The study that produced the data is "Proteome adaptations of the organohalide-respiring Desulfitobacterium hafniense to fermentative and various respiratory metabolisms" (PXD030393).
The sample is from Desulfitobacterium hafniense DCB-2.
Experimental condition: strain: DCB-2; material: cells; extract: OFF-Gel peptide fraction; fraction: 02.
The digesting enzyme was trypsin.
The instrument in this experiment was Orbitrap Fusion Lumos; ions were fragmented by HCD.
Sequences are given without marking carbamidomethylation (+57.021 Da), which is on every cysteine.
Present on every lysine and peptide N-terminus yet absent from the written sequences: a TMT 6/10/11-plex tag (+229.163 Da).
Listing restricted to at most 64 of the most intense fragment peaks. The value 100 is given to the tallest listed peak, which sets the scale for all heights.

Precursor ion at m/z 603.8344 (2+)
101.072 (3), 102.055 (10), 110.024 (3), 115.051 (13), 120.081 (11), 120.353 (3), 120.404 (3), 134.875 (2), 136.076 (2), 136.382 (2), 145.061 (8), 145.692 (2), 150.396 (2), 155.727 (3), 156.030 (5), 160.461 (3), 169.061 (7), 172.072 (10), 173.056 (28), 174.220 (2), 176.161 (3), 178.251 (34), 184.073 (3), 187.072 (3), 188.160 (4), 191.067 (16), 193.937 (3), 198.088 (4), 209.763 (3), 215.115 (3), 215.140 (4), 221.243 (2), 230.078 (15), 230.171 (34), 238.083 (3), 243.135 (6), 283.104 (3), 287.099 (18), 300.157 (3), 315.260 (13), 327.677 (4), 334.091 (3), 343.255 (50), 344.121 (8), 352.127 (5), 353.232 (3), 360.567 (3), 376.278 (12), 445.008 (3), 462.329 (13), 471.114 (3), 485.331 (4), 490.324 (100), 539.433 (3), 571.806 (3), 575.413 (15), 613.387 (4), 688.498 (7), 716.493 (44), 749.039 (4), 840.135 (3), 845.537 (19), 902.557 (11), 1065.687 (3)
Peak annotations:
- 191.067: y2
- 343.255: b1
- 490.324: b2
- 716.493: b4
- 845.537: b5
- 902.557: b6
- 173.056: y2-H2O
- 230.078: y3-H2O
- 287.099: y4-H2O
- 344.121: y5-H2O
- 315.260: a1
- 462.329: a2
- 575.413: a3
- 688.498: a4
- 115.051: int. GG
- 169.061: int. EG-H2O
- 172.072: int. GGG
- 187.072: int. EG
- 215.140: int. LE-CO
- 243.135: int. LE
- 300.157: int. LEG
- 102.055: immonium E
- 120.081: immonium F
- 230.171: whole tag
Likeliest peptide: LFILEGGGDG, probability 99%
Monoisotopic mass: 1205.6495 Da; Termini: one end was not made by the enzyme; Residues whose order the peaks leave open: D9-G10